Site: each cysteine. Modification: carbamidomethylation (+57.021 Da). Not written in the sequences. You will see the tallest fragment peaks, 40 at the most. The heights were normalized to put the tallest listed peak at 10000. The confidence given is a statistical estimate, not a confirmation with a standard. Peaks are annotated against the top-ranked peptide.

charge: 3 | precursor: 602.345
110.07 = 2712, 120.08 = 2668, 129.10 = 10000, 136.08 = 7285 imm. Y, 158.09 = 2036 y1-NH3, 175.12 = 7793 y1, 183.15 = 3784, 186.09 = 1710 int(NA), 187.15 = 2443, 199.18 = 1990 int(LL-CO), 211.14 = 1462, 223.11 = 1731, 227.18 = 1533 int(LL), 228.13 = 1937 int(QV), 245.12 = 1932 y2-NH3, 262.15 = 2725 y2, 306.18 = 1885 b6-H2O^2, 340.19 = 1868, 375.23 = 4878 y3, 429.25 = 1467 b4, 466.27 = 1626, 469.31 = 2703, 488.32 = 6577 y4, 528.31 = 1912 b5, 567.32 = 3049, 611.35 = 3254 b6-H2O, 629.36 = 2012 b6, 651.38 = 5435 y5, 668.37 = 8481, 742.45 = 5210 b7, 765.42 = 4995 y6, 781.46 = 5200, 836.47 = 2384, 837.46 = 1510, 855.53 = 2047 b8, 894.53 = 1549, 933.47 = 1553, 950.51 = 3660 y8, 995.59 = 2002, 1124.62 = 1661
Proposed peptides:
- KATQVTLLNANYLLSR (99%)
Modifications: none; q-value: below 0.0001; Source protein: Glycine cleavage system P protein (NCU02475, Q7SG89); Species: Neurospora crassa; Residues the ladder does not order: K1-Q4, N9-A10

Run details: Sample organism: Neurospora crassa. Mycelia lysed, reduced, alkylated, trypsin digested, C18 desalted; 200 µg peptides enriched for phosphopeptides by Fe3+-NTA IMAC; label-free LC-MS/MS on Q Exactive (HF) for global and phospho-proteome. Recorded for this sample: strain: FGSC 2489; genotype: wild type; medium: Vogel's salts, pre-grown on 2% sucrose; treatment: D-galacturonic acid + L-rhamnose; dose: 1 mM each; time: 2 minute. Digestion was done with trypsin.